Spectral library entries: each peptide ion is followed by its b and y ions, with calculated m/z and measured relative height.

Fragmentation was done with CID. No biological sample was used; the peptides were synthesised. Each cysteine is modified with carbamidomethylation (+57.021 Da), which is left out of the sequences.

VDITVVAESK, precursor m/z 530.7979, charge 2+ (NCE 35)
215.103 240 b2
234.145 260 y2
267.150 5 y5++
328.187 189 b3
363.187 203 y3
367.208 6 y7++
423.750 219 y8++
429.234 290 b4
434.225 439 y4
481.264 43 y9++
528.303 1 b5
533.293 1 y5
627.371 188 b6
632.361 606 y6
698.408 137 b7
733.409 999 y7
827.451 90 b8
846.493 785 y8
914.483 46 b9
961.520 124 y9

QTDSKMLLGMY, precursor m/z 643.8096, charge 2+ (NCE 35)
182.081 108 y1
230.114 35 b2
280.637 5 b5++
313.122 118 y2
345.140 512 b3
346.158 97 b6++
370.143 306 y3
428.227 18 y7++
432.173 27 b4
459.242 10 b8++
483.227 309 y4
487.752 271 b9++
529.256 39 y9++
553.273 999 b10++
560.267 78 b5
579.780 14 y10++
596.311 112 y5
691.308 18 b6
727.352 94 y6
804.392 146 b7
855.447 67 y7
917.476 368 b8
942.479 140 y8
974.498 101 b9
1057.506 168 y9
1105.538 126 b10
1158.553 25 y10

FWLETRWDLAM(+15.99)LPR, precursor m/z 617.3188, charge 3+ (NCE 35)
175.119 6 y1
266.649 2 y4++
272.172 10 y2
302.168 6 y5++
334.155 157 b2
358.710 6 y6++
385.256 11 y3
416.223 2 y7++
417.219 9 b6++
447.239 21 b3
509.263 8 y8++
510.259 11 b7++
532.291 31 y4
567.772 18 b8++
576.282 16 b4
587.313 14 y9++
603.328 36 y5
624.314 3 b9++
637.837 89 y10++
659.833 18 b10++
677.329 3 b5
702.359 224 y11++
716.412 26 y6
733.350 15 b11++
758.901 999 y12++
789.892 11 b12++
831.439 13 y7
833.430 9 b6
838.419 2 b13++
851.940 53 y13++
1017.519 10 y8
1019.510 3 b7
1134.537 7 b8
1247.621 2 b9
1318.658 1 b10
1465.693 1 b11

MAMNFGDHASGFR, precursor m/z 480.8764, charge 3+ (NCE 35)
175.119 56 y1
190.108 1 y3++
203.085 64 b2
269.143 1 y5++
322.187 1 y2
334.125 20 b3
337.672 18 y6++
379.209 7 y3
395.186 8 y7++
423.696 81 y8++
448.168 14 b4
452.676 110 b8++
466.241 29 y4
488.194 3 b9++
497.230 71 y9++
531.710 2 b10++
537.278 18 y5
554.252 215 y10++
560.221 4 b11++
595.237 8 b5
619.772 999 y11++
652.258 1 b6
655.291 756 y12++
674.337 8 y6
767.285 3 b7
789.364 2 y7
846.385 7 y8
993.454 3 y9
1107.497 1 y10
1119.435 1 b11

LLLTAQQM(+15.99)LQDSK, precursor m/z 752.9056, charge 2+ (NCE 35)
227.175 83 b2
234.145 111 y2
340.259 79 b3
349.172 266 y3
369.179 3 y6++
441.307 130 b4
477.230 206 y4
497.237 34 y8++
512.344 121 b5
532.756 59 y9++
583.280 228 y10++
590.314 245 y5
639.822 999 y11++
640.403 999 b6
696.364 75 y12++
737.350 273 y6
768.461 62 b7
865.408 343 y7
915.497 115 b8
993.467 541 y8
1028.581 184 b9
1064.504 501 y9
1156.639 276 b10
1165.552 550 y10
1271.666 184 b11
1278.636 116 y11
1358.698 61 b12
1391.720 1 y12

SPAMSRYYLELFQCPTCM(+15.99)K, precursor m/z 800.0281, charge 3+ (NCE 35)
256.129 19 b3
294.148 262 y2
387.170 55 b4
397.187 90 b7++
406.659 171 y6++
454.179 193 y3
470.688 87 y7++
474.202 22 b5
478.718 34 b8++
535.260 114 b9++
544.222 222 y8++
555.227 241 y4
599.782 627 b10++
600.764 213 y9++
630.303 134 b6
652.279 885 y5
656.324 913 b11++
665.285 271 y10++
729.858 999 b12++
793.366 51 b7
803.359 16 y12++
812.310 718 y6
873.903 397 b14++
922.429 65 b15++
940.369 402 y7
956.429 84 b8
962.941 91 y14++
972.953 142 b16++
1006.457 123 y15++
1052.968 180 b17++
1069.514 221 b9
1087.437 231 y8
1107.496 106 y17++
1156.023 50 y18++
1198.556 260 b10
1200.521 100 y9
1311.640 214 b11
1329.564 48 y10
1442.648 46 y11
1458.709 78 b12
1586.767 62 b13
1605.711 7 y12

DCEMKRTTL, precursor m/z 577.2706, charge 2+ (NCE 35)
233.150 12 y2
276.065 65 b2
309.700 2 y5++
334.197 9 y3
375.221 16 y6++
405.107 109 b3
410.676 18 b6++
439.742 42 y7++
461.199 35 b7++
490.298 173 y4
511.723 184 b8++
519.757 999 y8++
536.148 38 b4
618.393 144 y5
664.243 7 b5
749.434 186 y6
820.344 42 b6
878.476 127 y7
921.392 14 b7
1022.439 4 b8
1038.507 1 y8

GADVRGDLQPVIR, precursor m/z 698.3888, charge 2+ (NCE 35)
244.093 9 b3
288.203 6 y2
336.159 2 b7++
343.161 4 b4
363.237 2 y6++
387.271 4 y3
449.261 2 y8++
484.324 33 y4
499.262 16 b5
505.257 8 b10++
527.312 21 y9++
554.791 4 b11++
556.284 6 b6
576.846 999 y10++
612.383 14 y5
634.359 39 y11++
669.878 57 y12++
671.311 134 b7
725.467 121 y6
784.395 8 b8
840.494 8 y7
897.515 46 y8
912.453 29 b9
1009.506 3 b10
1053.616 1 y9
1108.575 13 b11
1152.685 23 y10
1221.659 34 b12
1267.712 1 y11
1338.749 1 y12

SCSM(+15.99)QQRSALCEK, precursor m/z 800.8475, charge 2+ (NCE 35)
248.070 90 b2
276.155 54 y2
335.102 25 b3
354.173 10 y6++
436.186 697 y3
482.137 77 b4
496.253 15 y8++
549.270 412 y4
583.258 140 b10++
610.196 112 b5
620.307 147 y5
633.800 18 y10++
677.316 242 y11++
707.339 286 y6
727.795 60 b12++
738.255 28 b6
757.331 195 y12++
863.440 201 y7
894.356 209 b7
981.388 126 b8
991.499 132 y8
1052.425 380 b9
1119.557 60 y9
1165.509 999 b10
1266.593 45 y10
1325.540 274 b11
1353.625 95 y11
1454.582 211 b12

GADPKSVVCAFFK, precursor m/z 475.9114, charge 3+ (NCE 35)
147.113 9 y1
221.128 2 y3++
235.124 2 b5++
244.093 100 b3
256.647 6 y4++
278.640 1 b6++
294.181 23 y2
328.174 37 b7++
336.662 214 y5++
341.146 13 b4
377.708 244 b8++
386.197 189 y6++
441.250 64 y3
457.724 256 b9++
479.247 4 y8++
493.242 49 b10++
512.287 154 y4
543.294 16 y9++
556.273 9 b6
566.776 24 b11++
591.821 657 y10++
640.311 70 b12++
649.334 999 y11++
655.341 262 b7
672.317 421 y5
684.853 8 y12++
754.409 100 b8
771.386 59 y6
870.454 2 y7
914.440 6 b9
957.486 3 y8
985.477 3 b10
1132.546 3 b11

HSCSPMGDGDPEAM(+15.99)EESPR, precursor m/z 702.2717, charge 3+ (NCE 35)
225.098 5 b2
236.584 3 b4++
272.172 115 y2
285.110 11 b5++
309.148 9 y5++
359.204 199 y3
379.141 5 b7++
382.666 26 y6++
385.129 48 b3
418.184 35 y7++
436.655 25 b8++
465.166 17 b9++
472.161 109 b4
482.706 8 y8++
488.246 115 y4
522.679 116 b10++
531.232 999 y9++
569.214 48 b5
571.206 55 b11++
588.745 82 y10++
617.256 202 y11++
617.289 202 y5
635.727 69 b12++
671.245 272 b13++
674.770 266 y12++
703.280 4 y13++
744.763 139 b14++
757.276 43 b7
764.324 96 y6
809.284 72 b15++
817.327 51 y15++
835.361 87 y7
860.843 11 y16++
872.303 37 b8
873.806 300 b16++
917.322 201 b17++
929.324 25 b9
964.404 35 y8
965.848 27 b18++
1044.351 449 b10
1061.457 266 y9
1141.404 4 b11
1176.484 7 y10
1233.505 6 y11
1270.446 16 b12
1341.483 7 b13
1488.519 12 b14

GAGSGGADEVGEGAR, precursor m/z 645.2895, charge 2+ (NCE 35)
186.087 4 b3
246.156 22 y2
273.119 74 b4
303.178 216 y3
330.141 60 b5
359.180 4 y7++
387.162 16 b6
416.693 4 y8++
432.220 102 y4
452.212 5 y9++
458.199 45 b7
489.242 999 y5
509.233 77 y11++
552.749 226 y12++
573.226 124 b8
581.260 680 y13++
588.310 425 y6
616.779 51 y14++
702.269 75 b9
717.353 335 y7
801.337 258 b10
832.380 664 y8
858.359 36 b11
903.417 232 y9
960.438 377 y10
987.401 131 b12
1017.460 498 y11
1044.423 16 b13
1104.492 34 y12
1115.460 60 b14
1161.513 39 y13

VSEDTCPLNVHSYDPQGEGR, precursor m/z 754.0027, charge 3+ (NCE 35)
232.140 9 y2
316.150 11 b3
322.162 21 y6++
361.183 6 y3
379.675 8 y7++
418.204 14 y4
431.177 55 b4
461.207 9 y8++
532.225 55 b5
546.263 6 y5
573.252 67 y10++
622.786 92 y11++
643.316 316 y6
670.301 12 b12++
679.808 203 y12++
692.256 228 b6
736.350 183 y13++
758.343 11 y7
784.876 999 y14++
789.308 6 b7
809.346 131 b14++
864.892 530 y15++
902.392 24 b8
915.415 370 y16++
921.406 24 y8
950.413 6 b17++
972.929 454 y17++
1008.438 76 y9
1014.934 13 b18++
1016.435 25 b9
1043.445 3 b19++
1080.966 282 y19++
1115.504 23 b10
1145.497 26 y10
1244.565 6 y11
1252.563 2 b11
1471.692 1 y13
1502.658 1 b13
1568.745 2 y14
1617.685 3 b14
1714.738 1 b15
1842.796 1 b16